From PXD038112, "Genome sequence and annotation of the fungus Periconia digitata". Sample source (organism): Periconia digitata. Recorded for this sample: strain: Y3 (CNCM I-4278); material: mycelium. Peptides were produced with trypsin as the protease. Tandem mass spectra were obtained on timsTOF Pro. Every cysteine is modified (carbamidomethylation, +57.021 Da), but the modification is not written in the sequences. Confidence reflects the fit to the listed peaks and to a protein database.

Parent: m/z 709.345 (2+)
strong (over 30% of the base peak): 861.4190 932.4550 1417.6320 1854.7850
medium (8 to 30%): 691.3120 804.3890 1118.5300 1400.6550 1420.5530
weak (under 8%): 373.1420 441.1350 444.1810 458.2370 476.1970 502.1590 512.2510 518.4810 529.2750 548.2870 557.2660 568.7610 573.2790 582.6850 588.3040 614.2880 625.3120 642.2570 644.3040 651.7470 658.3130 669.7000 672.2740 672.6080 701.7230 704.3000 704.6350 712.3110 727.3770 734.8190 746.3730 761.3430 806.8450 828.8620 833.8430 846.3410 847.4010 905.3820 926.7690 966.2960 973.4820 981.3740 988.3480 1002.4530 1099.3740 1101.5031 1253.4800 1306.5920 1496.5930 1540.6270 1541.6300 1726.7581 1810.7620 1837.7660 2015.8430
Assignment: LGEWAGLCQLDR, 90%
Calculated monoisotopic mass: 1416.6820 Da
Explained intensity: 36%
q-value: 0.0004
Protein: 40S ribosomal protein S12 (PDIGIT_LOCUS6139, A0A9W4UF03)
Position in protein: 102-113
Protein's organism: Periconia digitata
Measured neutral mass: 1416.675 Da
Cleavage: one end was not made by the enzyme
Order taken from the database: L1-E3, C8-R12
Peak labels: 444.18 -> internal GEWA, 529.28 -> a5, 557.27 -> b5, 614.29 -> b6, 691.31 -> y5, 727.38 -> b7, 804.39 -> y6, 861.42 -> y7, 932.46 -> y8, 1101.50 -> y9-NH3, 1118.53 -> y9